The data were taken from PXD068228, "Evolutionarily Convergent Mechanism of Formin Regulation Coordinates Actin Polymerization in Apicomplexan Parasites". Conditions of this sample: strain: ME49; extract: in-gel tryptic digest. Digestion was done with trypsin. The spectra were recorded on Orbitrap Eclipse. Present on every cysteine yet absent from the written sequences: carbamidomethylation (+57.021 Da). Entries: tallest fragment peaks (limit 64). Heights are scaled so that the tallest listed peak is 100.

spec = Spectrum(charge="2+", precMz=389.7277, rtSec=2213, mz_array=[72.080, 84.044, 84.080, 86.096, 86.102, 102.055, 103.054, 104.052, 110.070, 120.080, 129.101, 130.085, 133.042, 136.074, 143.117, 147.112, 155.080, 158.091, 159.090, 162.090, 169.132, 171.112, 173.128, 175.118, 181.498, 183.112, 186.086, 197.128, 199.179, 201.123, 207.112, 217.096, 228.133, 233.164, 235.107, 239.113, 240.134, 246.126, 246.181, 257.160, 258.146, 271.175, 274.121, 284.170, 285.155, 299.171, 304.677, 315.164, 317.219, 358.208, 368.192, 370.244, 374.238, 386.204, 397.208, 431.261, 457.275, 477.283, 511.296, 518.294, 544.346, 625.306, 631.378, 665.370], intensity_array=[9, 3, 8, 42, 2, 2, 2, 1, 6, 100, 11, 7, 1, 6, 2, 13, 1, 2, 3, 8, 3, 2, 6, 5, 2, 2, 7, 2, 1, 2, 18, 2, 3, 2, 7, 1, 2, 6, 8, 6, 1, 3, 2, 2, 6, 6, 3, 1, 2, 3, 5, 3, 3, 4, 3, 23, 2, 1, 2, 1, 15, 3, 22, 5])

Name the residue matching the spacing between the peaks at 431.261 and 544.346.
The step is 113.085; leucine or isoleucine (L/I) has residue mass 113.084 and matches it.

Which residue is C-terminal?
Lysine (K)

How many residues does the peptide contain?
8 residues.

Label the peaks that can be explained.
m/z 72.08: imm(V)
m/z 84.08: imm(K-NH3)
m/z 86.10: imm(L/I)
m/z 120.08: imm(F)
m/z 129.10: y1-H2O
m/z 130.09: y1-NH3
m/z 143.12: int. IG-CO
m/z 147.11: y1
m/z 171.11: int. IG
m/z 173.13: int. SI-CO
m/z 183.11: int. SI-H2O
m/z 186.09: int. GGA
m/z 201.12: int. SI
m/z 207.11: a2
m/z 217.10: b2-H2O
m/z 228.13: int. IGG
m/z 235.11: b2
m/z 240.13: int. SIG-H2O
m/z 246.18: y2
m/z 258.15: int. SIG
m/z 285.16: int. GGAV
m/z 299.17: int. IGGA
m/z 315.16: int. SIGG
m/z 317.22: y3
m/z 374.24: y4
m/z 431.26: y5
m/z 544.35: y6
m/z 631.38: y7

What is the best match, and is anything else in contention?
FSIGGAVK (prob. 0.99)

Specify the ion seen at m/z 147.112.
The ion y1 accounts for m/z 147.112: the last residue (K), charge 1+.

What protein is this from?
SNARE domain-containing protein (TGME49_204060, S8GE00), residues 451 to 458.

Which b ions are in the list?
b2.

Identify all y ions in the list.
y1, y2, y3, y4, y5, y6 and y7.